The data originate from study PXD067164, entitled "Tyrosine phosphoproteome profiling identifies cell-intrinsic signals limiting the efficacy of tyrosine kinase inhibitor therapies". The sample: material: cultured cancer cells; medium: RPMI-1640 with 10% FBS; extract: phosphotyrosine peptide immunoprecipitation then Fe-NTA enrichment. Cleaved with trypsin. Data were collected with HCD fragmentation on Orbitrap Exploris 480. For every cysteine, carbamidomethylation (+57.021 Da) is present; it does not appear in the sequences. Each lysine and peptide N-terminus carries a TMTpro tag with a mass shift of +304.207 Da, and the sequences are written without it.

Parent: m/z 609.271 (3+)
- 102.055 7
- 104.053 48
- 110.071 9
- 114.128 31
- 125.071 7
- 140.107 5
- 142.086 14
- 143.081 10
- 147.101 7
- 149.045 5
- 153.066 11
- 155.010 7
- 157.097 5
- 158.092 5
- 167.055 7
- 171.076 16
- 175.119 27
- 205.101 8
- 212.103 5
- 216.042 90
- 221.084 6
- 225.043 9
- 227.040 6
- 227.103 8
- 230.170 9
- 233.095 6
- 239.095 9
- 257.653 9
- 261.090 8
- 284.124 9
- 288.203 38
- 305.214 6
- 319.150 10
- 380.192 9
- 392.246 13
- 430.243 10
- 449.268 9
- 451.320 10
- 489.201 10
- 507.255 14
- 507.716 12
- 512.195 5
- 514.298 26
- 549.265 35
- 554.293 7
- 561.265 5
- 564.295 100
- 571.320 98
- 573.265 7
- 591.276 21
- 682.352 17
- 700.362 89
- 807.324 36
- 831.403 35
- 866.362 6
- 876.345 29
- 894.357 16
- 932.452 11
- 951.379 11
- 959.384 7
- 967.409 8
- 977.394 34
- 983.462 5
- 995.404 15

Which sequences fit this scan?
1. SGDY[Phospho]STMEGPELR: 99%

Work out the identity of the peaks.
102.055 -> imm(E), 104.053 -> imm(M), 158.092 -> y1-NH3, 175.119 -> y1, 205.101 -> internal-TM-CO, 216.042 -> imm(Y(ph)), 227.103 -> internal-PE, 233.095 -> internal-TM, 257.653 -> y4++, 261.090 -> internal-ME, 284.124 -> internal-EGP, 288.203 -> y2, 305.214 -> tag ion, 392.246 -> b1, 449.268 -> b2, 514.298 -> y4, 554.293 -> y5-NH3, 564.295 -> b3, 571.320 -> y5, 682.352 -> y6-H2O, 700.362 -> y6, 807.324 -> b4, 831.403 -> y7, 866.362 -> a5, 876.345 -> b5-H2O, 894.357 -> b5, 932.452 -> y8, 967.409 -> a6, 977.394 -> b6-H2O, 995.404 -> b6

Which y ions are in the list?
y1, y2, y4, y5, y6, y7 and y8.

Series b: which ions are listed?
b1, b2, b3, b4, b5 and b6.

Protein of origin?
Rho GTPase-activating protein 39 (ARHGAP39, Q9C0H5), residues 445 to 457.

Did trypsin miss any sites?
Missed sites: 0.